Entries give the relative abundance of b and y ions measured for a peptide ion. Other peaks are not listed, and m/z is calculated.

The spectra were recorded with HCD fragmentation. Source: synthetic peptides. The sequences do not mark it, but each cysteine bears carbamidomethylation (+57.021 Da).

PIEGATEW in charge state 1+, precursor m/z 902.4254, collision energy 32
205.10 140 y1
211.14 999 b2
334.14 60 y2
340.19 879 b3
397.21 539 b4
468.25 450 b5
563.25 60 y5
569.29 380 b6
692.29 90 y6
698.34 320 b7

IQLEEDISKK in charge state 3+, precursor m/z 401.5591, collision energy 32
147.11 350 y1
238.17 90 y4^2
242.15 729 b2
275.21 350 y2
295.68 50 y5^2
355.23 150 b3
360.20 30 y6^2
362.24 999 y3
424.72 20 y7^2
475.32 529 y4
481.26 170 y8^2
484.28 60 b4
528.78 10 b9^2
590.35 480 y5
719.39 849 y6
728.35 20 b6
848.44 769 y7
961.52 70 y8

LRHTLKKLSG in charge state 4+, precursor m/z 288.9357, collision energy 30
163.07 775 y2
204.13 734 b3^2
254.65 347 b4^2
270.19 999 b2
293.20 163 b7^3
323.22 122 y6^2
347.22 82 y9^3
373.74 82 y7^2
375.24 102 b6^2
404.25 489 y4
407.25 938 b3
439.29 184 b7^2
508.30 510 b4
532.35 326 y5
621.38 387 b5
749.48 265 b6

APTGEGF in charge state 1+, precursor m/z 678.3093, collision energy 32
166.09 160 y1
169.10 679 b2
223.11 490 y2
270.14 579 b3
327.17 250 b4
456.21 999 b5
513.23 160 b6
607.27 949 y6

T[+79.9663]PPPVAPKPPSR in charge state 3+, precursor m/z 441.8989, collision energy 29
175.12 30 y1
228.63 160 y4^2
341.21 30 y6^2
359.20 100 y3
376.72 50 y7^2
426.26 20 y8^2
456.26 300 y4
474.78 280 y9^2
523.31 999 y10^2
571.84 160 y11^2
584.35 10 y5
681.40 150 y6
752.44 70 y7
851.51 30 y8
948.56 80 y9

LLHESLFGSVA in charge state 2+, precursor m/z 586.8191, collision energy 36
189.12 509 y2
227.18 20 b2
276.16 10 y3
364.23 709 b3
420.73 20 b7^2
492.76 20 b9^2
493.28 589 b4
580.31 909 b5
693.39 999 b6
840.46 440 b7
897.48 420 b8
984.51 340 b9